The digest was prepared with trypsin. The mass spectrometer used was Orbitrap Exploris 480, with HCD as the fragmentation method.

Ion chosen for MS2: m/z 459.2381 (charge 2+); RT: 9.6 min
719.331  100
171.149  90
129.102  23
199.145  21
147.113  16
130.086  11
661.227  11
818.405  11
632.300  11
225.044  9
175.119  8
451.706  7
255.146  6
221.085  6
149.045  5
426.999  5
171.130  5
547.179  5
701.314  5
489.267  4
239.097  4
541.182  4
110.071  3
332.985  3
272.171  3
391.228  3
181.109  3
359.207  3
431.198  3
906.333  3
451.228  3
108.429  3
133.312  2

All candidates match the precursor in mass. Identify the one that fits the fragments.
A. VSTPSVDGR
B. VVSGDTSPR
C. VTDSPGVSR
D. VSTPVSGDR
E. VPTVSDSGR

VVSGDTSPR, candidate B. Matched b and y ions stand at 2 for A, 7 for B, 2 for C, 2 for D and 2 for E.

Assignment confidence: secure
Matched peaks: 171.149 a2, 175.119 y1, 199.145 b2, 255.146 y2-NH3, 272.171 y2, 359.207 y3, 632.300 y6, 701.314 y7-H2O, 719.331 y7, 818.405 y8